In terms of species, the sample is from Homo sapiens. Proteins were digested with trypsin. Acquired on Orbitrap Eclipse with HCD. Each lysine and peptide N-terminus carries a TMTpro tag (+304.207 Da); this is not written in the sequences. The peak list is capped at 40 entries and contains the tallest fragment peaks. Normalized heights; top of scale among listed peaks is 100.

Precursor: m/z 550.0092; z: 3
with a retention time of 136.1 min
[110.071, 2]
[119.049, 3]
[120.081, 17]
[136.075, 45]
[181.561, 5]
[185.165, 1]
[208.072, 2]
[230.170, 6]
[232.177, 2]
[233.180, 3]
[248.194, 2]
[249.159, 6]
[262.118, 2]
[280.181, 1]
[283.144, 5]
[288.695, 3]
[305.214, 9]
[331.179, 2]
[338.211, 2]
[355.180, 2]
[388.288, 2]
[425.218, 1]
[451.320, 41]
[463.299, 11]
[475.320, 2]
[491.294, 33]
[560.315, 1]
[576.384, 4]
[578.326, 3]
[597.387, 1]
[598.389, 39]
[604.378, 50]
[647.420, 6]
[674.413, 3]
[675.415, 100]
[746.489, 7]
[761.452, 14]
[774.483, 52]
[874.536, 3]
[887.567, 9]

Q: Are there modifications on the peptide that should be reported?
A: No modifications to list.

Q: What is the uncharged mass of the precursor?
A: 1647.006 Da, i.e. (m/z − 1.00728) × 3.

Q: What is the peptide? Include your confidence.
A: WLAVLYFK - 99%

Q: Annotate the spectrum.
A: imm F at 120.081; imm Y at 136.075; whole tag at 305.214; y1 at 451.320; a1 at 463.299; b1 at 491.294; a2 at 576.384; y2 at 598.389; b2 at 604.378; a3 at 647.420; b3 at 675.415; a4 at 746.489; y3 at 761.452; b4 at 774.483; y4 at 874.536; b5 at 887.567

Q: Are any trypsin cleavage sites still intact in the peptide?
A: Zero.